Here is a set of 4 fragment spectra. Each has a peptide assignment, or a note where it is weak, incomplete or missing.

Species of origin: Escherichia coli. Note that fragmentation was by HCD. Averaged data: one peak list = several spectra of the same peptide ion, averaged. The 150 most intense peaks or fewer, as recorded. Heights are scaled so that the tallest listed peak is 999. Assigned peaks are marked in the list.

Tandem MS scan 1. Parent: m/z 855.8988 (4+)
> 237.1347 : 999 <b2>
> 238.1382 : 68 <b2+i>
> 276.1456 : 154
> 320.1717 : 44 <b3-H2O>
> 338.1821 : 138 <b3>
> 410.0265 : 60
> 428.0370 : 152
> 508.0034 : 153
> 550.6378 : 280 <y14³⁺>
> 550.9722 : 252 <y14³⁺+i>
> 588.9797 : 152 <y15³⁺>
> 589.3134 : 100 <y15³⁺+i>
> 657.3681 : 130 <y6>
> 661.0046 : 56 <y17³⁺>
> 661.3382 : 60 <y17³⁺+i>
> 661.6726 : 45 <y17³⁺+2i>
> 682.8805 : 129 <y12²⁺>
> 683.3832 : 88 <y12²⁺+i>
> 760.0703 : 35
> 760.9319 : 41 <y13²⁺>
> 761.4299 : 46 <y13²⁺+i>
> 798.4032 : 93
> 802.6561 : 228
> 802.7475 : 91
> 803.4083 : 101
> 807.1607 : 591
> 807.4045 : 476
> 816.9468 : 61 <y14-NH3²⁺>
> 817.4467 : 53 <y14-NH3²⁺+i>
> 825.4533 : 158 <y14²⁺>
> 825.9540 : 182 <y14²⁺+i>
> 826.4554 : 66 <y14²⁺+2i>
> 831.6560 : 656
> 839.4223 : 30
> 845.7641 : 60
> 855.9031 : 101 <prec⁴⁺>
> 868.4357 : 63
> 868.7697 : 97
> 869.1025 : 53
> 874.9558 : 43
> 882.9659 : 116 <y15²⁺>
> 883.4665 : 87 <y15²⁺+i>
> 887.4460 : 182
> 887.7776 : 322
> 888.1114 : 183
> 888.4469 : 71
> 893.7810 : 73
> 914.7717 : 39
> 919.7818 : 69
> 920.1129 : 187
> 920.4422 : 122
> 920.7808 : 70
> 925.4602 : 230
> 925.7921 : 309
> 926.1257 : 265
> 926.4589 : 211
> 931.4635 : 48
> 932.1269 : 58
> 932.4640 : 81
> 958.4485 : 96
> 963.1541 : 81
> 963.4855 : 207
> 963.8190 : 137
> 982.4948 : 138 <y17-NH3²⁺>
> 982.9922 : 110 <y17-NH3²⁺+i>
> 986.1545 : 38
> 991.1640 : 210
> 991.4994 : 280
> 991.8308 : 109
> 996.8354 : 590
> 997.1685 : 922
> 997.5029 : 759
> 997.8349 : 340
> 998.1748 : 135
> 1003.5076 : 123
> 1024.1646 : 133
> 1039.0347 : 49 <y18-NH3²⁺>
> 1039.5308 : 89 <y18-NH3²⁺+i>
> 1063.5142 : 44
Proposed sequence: HVTLNGS[+79.9663]EES[+79.9663]IITDDERPFVAHRPSAVQR
How sure: tentative, 45%
Alternative assignments: HVTLNGS[+79.9663]EESIIT[+79.9663]DDERPFVAHRPSAVQR, doubtful, 20%; HVTLNGSEES[+79.9663]IIT[+79.9663]DDERPFVAHRPSAVQR, doubtful, 10%; HVT[+79.9663]LNGS[+79.9663]EESIITDDERPFVAHRPSAVQR, doubtful, 5%; something else, doubtful, 20%
Localization is not certain.

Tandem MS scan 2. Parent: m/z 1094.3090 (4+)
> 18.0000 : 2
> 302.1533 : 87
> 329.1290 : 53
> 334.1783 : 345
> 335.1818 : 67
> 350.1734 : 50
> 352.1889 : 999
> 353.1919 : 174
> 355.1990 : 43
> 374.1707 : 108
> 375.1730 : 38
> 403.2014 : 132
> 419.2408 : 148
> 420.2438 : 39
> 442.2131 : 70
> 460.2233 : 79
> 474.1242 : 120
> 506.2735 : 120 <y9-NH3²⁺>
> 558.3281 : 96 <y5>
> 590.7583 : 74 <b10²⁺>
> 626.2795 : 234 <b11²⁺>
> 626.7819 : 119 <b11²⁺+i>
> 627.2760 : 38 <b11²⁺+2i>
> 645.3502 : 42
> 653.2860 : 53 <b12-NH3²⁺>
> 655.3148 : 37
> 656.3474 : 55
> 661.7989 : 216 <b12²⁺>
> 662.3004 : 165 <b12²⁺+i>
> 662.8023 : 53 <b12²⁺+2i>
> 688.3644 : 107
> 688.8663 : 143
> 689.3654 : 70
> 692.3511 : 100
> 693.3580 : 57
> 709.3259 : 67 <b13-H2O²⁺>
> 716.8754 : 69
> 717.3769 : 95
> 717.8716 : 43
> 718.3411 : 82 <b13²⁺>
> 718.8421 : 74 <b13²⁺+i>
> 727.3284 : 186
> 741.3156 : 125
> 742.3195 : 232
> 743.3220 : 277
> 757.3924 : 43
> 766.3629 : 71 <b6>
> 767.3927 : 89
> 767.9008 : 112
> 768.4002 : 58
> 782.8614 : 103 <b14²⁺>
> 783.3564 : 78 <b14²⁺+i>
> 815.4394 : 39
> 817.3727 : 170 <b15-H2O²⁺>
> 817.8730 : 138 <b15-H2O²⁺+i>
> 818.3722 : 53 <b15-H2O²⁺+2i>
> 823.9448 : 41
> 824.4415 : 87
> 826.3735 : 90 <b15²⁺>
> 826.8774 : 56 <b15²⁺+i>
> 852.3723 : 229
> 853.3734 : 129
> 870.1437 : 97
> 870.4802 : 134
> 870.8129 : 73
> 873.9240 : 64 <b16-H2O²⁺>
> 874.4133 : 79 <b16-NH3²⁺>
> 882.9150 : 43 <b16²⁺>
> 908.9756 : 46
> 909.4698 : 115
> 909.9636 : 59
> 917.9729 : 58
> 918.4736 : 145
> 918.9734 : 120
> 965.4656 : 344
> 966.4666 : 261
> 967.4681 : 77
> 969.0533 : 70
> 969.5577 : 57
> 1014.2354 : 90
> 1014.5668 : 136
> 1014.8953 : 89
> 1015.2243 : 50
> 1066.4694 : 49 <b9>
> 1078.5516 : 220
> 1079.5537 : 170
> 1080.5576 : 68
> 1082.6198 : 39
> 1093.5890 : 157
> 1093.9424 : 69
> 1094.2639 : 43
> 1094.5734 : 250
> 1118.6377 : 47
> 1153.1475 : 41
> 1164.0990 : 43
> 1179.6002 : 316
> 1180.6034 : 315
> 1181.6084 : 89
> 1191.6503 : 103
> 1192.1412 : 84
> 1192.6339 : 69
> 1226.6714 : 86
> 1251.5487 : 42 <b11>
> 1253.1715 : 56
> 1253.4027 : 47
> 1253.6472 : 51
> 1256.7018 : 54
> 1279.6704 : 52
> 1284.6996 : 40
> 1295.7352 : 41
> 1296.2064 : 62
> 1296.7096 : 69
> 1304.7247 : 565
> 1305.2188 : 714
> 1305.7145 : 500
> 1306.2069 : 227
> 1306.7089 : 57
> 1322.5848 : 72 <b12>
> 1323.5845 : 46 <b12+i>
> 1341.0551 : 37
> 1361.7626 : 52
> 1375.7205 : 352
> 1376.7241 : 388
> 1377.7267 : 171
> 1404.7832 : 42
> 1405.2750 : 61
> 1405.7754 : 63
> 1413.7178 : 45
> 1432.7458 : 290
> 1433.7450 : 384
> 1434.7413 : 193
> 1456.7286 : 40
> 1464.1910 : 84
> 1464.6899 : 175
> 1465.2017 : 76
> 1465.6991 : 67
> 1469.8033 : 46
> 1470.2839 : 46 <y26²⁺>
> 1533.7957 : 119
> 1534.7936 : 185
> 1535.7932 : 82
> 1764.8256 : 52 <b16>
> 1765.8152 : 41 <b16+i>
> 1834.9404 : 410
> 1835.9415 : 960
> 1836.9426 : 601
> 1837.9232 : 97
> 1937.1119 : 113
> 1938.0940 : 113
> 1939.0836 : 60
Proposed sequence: HHQTYVNN[+0.9840]ANAALESLPEFAN[+0.9840]LPVEELITKLDQ[+0.9840]LPADKK
How sure: tentative, 45%
Alternative assignments: HHQTYVN[+0.9840]NANAALESLPEFAN[+0.9840]LPVEELITKLDQ[+0.9840]LPADKK, tentative, 40%; HHQTYVNNAN[+0.9840]AALESLPEFAN[+0.9840]LPVEELITKLDQ[+0.9840]LPADKK, doubtful, 5%
Localization is not certain.

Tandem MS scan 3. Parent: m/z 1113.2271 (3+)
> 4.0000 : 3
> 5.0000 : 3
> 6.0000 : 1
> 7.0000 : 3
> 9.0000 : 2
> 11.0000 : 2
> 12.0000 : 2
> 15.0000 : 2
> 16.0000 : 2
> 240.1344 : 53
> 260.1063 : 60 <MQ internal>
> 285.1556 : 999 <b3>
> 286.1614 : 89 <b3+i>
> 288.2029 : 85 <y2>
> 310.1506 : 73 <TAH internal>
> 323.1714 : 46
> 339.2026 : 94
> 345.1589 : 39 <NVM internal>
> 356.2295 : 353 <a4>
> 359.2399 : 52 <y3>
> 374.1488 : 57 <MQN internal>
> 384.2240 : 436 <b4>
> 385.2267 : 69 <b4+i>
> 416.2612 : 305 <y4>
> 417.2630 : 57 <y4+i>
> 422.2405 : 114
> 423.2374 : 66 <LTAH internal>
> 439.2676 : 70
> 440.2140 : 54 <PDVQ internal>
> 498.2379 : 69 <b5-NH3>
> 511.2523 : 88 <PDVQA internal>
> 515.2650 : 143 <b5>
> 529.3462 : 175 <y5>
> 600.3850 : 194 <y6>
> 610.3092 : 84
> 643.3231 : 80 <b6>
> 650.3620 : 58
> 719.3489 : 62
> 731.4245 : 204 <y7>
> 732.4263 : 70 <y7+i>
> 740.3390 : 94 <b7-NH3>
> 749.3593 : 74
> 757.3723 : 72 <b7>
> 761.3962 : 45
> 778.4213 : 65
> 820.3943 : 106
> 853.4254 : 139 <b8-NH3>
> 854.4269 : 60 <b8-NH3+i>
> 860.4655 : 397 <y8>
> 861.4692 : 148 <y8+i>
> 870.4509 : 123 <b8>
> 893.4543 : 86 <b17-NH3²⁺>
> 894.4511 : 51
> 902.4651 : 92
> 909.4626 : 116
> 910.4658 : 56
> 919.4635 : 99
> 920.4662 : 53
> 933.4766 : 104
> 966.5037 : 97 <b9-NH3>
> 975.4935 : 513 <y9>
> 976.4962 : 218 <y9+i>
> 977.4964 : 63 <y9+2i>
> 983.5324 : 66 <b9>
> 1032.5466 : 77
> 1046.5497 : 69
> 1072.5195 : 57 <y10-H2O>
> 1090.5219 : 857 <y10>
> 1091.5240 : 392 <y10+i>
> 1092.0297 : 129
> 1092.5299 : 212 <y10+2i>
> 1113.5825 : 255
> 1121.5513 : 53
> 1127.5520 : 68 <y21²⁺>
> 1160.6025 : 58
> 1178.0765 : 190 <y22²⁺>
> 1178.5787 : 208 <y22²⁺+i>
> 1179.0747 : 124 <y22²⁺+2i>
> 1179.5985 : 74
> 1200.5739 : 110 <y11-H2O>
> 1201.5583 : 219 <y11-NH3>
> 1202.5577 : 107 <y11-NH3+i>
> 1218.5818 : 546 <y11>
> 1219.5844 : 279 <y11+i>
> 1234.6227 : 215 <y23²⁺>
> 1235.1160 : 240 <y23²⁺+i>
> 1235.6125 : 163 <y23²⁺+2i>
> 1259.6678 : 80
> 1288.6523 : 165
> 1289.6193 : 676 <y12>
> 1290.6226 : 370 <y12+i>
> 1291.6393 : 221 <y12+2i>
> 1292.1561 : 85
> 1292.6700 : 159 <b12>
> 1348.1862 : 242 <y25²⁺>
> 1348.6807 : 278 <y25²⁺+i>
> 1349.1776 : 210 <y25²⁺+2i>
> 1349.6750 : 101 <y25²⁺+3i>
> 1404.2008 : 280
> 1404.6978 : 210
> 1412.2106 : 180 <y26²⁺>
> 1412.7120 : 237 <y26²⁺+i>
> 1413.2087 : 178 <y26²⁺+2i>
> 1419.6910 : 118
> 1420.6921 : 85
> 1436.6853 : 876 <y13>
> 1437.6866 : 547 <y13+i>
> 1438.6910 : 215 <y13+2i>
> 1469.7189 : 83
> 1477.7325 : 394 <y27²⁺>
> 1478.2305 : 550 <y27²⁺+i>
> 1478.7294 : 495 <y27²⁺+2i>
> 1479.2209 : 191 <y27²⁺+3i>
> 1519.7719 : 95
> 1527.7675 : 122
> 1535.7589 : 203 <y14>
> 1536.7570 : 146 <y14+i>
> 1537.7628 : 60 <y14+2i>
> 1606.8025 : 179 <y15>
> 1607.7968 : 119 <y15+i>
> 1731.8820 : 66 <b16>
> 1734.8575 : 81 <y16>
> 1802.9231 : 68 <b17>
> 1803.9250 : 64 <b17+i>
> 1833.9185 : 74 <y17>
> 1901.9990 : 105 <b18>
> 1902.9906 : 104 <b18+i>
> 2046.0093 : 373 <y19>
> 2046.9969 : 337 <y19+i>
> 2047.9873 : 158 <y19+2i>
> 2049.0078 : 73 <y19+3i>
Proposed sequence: GLNVMQNLLTAHPDVQAVFAQN[+0.9840]DEMALGALR
How sure: confident, 99%
Alternative assignments: none close

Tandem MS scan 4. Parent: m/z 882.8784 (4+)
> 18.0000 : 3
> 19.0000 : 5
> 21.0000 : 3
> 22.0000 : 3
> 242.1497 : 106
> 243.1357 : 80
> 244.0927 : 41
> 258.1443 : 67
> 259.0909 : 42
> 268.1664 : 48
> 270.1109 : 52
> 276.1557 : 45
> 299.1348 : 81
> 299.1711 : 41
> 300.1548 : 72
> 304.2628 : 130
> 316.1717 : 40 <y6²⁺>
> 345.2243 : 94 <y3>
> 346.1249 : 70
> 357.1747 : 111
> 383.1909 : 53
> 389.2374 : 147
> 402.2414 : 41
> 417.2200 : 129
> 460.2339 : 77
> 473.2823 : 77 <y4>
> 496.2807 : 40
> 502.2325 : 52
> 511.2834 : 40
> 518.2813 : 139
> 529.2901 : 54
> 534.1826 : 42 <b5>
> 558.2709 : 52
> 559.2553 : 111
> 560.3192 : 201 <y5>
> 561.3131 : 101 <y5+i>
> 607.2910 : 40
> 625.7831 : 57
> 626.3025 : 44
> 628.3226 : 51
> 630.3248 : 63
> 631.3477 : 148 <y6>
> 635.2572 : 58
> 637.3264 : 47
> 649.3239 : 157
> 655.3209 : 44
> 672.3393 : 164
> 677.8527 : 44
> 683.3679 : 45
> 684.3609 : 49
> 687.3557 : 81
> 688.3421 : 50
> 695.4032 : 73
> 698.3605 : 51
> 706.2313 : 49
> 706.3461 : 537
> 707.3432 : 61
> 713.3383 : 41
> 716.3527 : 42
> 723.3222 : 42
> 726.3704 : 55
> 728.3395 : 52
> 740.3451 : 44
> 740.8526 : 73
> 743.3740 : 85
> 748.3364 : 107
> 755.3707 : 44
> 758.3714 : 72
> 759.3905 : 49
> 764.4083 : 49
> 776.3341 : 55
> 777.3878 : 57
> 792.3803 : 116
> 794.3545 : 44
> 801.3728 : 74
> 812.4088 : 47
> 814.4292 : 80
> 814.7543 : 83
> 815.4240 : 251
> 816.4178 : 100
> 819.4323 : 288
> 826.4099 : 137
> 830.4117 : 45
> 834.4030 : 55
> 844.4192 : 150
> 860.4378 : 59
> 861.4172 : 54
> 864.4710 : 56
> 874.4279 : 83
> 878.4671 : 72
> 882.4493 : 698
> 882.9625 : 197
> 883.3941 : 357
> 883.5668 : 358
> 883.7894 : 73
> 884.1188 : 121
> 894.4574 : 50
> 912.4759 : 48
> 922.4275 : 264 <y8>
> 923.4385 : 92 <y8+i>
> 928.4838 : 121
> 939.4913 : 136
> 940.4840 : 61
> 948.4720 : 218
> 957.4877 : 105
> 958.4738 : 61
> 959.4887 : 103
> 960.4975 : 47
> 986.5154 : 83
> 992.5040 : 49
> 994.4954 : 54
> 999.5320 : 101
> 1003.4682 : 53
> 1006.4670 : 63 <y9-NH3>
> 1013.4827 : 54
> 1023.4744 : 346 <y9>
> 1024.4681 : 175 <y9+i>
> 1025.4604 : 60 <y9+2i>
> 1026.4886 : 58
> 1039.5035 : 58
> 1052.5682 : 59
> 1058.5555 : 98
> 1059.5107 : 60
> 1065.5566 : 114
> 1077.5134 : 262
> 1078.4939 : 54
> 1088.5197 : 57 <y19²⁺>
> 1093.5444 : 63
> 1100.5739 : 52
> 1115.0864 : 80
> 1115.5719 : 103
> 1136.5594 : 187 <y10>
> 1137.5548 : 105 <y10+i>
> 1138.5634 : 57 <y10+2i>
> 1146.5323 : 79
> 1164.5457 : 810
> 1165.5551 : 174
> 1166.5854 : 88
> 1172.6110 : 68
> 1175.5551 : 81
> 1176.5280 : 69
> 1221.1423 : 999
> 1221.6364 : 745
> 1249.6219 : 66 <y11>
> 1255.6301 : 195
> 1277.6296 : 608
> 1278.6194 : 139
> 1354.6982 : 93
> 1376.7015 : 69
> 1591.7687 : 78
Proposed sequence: GSMEEWQAM[+15.9949]GVMN[+0.9840]YEMESATLLTMC[+57.0215]ASQGLR
How sure: doubtful, 35%
Alternative assignments: GSMEEWQAMGVM[+15.9949]N[+0.9840]YEMESATLLTMC[+57.0215]ASQGLR, doubtful, 20%; GSM[+15.9949]EEWQAMGVMN[+0.9840]YEMESATLLTMC[+57.0215]ASQGLR, doubtful, 15%; GSMEEWQAMGVMN[+0.9840]YEM[+15.9949]ESATLLTMC[+57.0215]ASQGLR, doubtful, 10%
Localization is not certain.